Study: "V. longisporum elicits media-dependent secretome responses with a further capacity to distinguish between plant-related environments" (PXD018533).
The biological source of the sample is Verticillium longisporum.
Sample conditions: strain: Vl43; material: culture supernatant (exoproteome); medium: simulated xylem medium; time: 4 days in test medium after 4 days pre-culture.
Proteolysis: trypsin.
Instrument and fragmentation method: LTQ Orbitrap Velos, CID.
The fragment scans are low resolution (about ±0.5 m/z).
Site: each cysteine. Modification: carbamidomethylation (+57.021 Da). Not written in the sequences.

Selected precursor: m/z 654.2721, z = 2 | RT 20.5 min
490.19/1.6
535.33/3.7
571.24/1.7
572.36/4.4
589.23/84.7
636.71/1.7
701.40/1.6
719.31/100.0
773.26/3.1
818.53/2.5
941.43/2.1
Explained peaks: 535.33 = y(5), 719.31 = y(7) +PS, 818.53 = y(8) +V, 490.19 = b(4), 589.23 = b(5) +V, 773.26 = b(7) +PS, 941.43 = b(9) +PA, 701.40 = y(7)-H2O, 571.24 = b(5)-H2O, 572.36 = b(5)-NH3
Suggested sequence: SCQNVPSPATCS
Est. probability: 90%
Competing matches: none in contention
Calculated monoisotopic mass: 1306.5282 Da
Precursor mass error: +1.1 ppm
Stretches of unproven order: S1-N4, P6-S7, P8-A9, T10-S12